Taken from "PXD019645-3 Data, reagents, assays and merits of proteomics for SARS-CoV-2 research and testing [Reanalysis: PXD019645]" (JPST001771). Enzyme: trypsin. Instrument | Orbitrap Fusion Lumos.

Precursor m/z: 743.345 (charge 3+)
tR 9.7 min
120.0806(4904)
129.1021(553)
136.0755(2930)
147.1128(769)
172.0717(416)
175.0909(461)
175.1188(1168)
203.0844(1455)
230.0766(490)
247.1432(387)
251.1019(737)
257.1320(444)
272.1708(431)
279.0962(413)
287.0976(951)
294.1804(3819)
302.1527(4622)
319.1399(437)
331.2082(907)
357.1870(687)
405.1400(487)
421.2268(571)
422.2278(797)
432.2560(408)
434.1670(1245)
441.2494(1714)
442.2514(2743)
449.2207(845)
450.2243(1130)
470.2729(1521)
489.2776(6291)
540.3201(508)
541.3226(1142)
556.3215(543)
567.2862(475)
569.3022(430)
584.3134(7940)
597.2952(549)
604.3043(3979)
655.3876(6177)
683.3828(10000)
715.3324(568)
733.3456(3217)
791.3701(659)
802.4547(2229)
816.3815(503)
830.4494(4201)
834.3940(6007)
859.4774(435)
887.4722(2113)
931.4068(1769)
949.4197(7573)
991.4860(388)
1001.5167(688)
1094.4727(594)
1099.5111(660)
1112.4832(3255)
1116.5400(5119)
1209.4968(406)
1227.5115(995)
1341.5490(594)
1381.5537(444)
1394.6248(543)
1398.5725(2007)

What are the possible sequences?
REALNVFGNDYDTEDGTGVR, probability 99%

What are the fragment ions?
683.38 (b6), 584.31 (b5), 949.42 (y9), 489.28 (y5), 655.39 (a6), 834.39 (y8), 1116.54 (b10), 120.08 (imm(F)), 830.45 (b7), 604.30 (y6), 1112.48 (y10), 733.35 (y7), 136.08 (imm(Y)), 802.45 (a7), 887.47 (b8), 1398.57 (y13), 931.41 (y9-H2O), 470.27 (b4), 434.17 (int. FGND), 175.12 (y1), 1227.51 (y11), 287.10 (int. GND), 331.21 (y3), 251.10 (int. DY-CO), 1001.52 (b9), 357.19 (b3), 1099.51 (b10-NH3), 1341.55 (y12), 1094.47 (y10-H2O), 715.33 (y7-H2O), 556.32 (a5), 1394.62 (b12), 816.38 (y8-H2O), 230.08 (int. ND), 567.29 (b5-NH3), 1381.55 (y13-NH3), 319.14 (int. FGN), 859.48 (a8), 172.07 (int. GN), 279.10 (int. DY), 432.26 (y4), 1209.50 (y11-H2O), 247.14 (int. VF)